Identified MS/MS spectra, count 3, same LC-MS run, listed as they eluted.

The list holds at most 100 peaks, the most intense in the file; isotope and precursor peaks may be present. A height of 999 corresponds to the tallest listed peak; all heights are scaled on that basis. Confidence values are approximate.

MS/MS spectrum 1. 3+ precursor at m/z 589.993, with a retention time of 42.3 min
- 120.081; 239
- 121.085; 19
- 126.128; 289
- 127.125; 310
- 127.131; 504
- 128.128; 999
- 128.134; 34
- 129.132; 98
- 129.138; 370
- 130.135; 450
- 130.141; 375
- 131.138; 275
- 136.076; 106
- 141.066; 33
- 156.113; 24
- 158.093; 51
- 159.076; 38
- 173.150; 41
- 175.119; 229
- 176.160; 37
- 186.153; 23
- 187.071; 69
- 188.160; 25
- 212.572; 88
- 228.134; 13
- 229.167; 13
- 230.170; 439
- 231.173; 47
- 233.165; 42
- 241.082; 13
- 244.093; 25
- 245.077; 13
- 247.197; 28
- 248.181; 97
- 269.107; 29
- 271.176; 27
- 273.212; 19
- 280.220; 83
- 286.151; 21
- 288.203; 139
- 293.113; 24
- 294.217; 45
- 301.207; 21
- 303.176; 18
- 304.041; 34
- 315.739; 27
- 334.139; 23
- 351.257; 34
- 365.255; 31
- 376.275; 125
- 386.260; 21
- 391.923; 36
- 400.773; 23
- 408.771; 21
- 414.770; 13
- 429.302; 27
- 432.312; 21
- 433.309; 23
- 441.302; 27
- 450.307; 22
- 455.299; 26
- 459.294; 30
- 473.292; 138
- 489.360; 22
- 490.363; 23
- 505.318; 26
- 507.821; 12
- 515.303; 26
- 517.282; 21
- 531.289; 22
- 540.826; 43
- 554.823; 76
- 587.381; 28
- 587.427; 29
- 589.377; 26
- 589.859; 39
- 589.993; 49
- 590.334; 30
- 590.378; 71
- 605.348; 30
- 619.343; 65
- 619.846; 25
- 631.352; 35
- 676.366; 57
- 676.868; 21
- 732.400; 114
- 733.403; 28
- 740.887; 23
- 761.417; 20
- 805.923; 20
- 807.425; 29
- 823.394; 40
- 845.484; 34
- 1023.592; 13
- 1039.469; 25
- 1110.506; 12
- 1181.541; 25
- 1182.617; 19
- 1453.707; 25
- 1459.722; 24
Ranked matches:
  (tmt)-K(tmt)AASEYENEIR - confident
Marked peaks: 175.119: y1 | 288.203: y2 | 531.289: y4 | 823.394: y6 | 1039.469: y8 | 1110.506: y9 | 1181.541: y10 | 587.427: b1 | 294.217: b1^2 | 365.255: b3^2 | 408.771: b4^2 | 473.292: b5^2 | 554.823: b6^2 | 619.343: b7^2 | 676.366: b8^2 | 740.887: b9^2 | 158.093: y1-17 | 271.176: y2-17 | 589.993: parent^3 | 136.076: Imm-Y | 230.170: whole tag | 126.128: reporter | 127.125: reporter | 127.131: reporter | 128.128: reporter | 128.134: reporter | 129.132: reporter | 129.138: reporter | 130.135: reporter | 130.141: reporter | 131.138: reporter | 231.173: whole tag M+1 | 619.846: b7^2 M+1 | 676.868: b8^2 M+1

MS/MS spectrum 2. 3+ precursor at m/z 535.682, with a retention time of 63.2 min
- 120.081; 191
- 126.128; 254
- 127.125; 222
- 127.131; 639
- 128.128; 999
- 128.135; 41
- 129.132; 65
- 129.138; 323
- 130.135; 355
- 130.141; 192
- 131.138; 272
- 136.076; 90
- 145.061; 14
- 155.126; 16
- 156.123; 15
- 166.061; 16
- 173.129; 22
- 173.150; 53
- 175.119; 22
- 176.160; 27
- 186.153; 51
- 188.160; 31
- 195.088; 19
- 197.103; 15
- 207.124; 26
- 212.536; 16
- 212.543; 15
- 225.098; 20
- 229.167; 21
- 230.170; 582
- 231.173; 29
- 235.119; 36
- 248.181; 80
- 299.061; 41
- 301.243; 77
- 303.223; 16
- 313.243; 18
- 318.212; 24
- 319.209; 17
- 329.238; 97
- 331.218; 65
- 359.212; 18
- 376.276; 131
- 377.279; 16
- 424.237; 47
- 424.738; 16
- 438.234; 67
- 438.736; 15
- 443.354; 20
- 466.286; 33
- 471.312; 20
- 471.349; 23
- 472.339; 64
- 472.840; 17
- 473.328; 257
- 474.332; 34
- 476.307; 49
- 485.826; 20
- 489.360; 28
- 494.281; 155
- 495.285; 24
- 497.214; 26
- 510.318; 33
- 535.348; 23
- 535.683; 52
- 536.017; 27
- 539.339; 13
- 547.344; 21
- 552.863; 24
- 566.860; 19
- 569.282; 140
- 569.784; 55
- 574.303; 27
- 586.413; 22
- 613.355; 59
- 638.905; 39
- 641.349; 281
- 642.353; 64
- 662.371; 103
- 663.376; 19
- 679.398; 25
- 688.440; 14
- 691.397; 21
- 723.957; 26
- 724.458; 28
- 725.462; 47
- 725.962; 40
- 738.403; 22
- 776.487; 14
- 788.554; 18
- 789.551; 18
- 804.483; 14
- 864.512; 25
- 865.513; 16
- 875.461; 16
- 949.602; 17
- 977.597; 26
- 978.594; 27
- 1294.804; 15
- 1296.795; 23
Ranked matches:
  (tmt)-VFADK(tmt)LPK(tmt) - confident
Marked peaks: 376.276: y1 | 473.328: y2 | 586.413: y3 | 472.339: y4^2 | 638.905: y7^2 | 329.238: b1 | 476.307: b2 | 547.344: b3 | 662.371: b4 | 510.318: b5^2 | 566.860: b6^2 | 301.243: a1 | 535.683: parent^3 | 691.397: internal-FADK(tmt) | 120.081: Imm-F | 230.170: whole tag | 126.128: reporter | 127.125: reporter | 127.131: reporter | 128.128: reporter | 128.135: reporter | 129.132: reporter | 129.138: reporter | 130.135: reporter | 130.141: reporter | 131.138: reporter | 231.173: whole tag M+1 | 377.279: y1 M+1 | 472.840: y4^2 M+1 | 474.332: y2 M+1 | 536.017: parent^3 M+1 | 663.376: b4 M+1

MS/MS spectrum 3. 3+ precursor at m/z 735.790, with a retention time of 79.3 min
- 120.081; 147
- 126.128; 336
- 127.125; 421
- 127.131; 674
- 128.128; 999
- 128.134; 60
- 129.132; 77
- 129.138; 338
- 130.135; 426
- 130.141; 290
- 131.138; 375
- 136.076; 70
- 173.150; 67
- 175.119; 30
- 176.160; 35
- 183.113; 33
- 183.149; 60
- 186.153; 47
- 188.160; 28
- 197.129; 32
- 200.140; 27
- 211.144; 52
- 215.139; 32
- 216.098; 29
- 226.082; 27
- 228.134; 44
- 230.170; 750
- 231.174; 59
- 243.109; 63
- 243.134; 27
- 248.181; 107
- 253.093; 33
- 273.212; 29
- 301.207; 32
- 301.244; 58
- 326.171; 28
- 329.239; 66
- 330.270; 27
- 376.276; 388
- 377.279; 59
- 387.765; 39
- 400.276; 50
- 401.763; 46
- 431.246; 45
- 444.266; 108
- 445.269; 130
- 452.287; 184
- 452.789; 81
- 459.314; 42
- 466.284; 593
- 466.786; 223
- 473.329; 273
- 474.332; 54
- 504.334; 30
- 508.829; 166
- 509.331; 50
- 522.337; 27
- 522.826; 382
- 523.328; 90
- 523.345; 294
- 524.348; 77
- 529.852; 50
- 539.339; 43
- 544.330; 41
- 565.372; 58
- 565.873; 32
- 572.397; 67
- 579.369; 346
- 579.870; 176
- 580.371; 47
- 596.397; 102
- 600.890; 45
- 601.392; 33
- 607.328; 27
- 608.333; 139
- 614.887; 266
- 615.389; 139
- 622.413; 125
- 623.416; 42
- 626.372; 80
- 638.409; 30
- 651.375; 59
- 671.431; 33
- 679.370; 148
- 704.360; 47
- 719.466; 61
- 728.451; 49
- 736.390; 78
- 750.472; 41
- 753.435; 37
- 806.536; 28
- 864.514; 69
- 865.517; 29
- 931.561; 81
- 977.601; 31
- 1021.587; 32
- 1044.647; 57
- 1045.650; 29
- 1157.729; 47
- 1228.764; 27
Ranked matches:
  (tmt)-SK(tmt)QEILAINQVFK(tmt) - confident
Marked peaks: 376.276: y1 | 523.345: y2 | 622.413: y3 | 750.472: y4 | 864.514: y5 | 977.601: y6 | 401.763: b3^2 | 931.561: b4 | 466.284: b4^2 | 1044.647: b5 | 522.826: b5^2 | 1157.729: b6 | 579.369: b6^2 | 1228.764: b7 | 614.887: b7^2 | 671.431: b8^2 | 728.451: b9^2 | 200.140: internal-IN-28 | 215.139: internal-EI-28 | 228.134: internal-IN | 243.109: internal-NQ | 243.134: internal-EI | 120.081: Imm-F | 230.170: whole tag | 126.128: reporter | 127.125: reporter | 127.131: reporter | 128.128: reporter | 128.134: reporter | 129.132: reporter | 129.138: reporter | 130.135: reporter | 130.141: reporter | 131.138: reporter | 231.174: whole tag M+1 | 377.279: y1 M+1 | 466.786: b4^2 M+1 | 523.328: b5^2 M+1 | 524.348: y2 M+1 | 579.870: b6^2 M+1 | 580.371: b6^2 M+2 | 615.389: b7^2 M+1 | 623.416: y3 M+1 | 865.517: y5 M+1 | 1045.650: b5 M+1

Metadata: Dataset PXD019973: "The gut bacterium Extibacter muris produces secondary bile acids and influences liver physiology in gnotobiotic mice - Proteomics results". Species: Mus musculus. The sample: material: liver. Digestion protease: trypsin. Run on Q Exactive HF.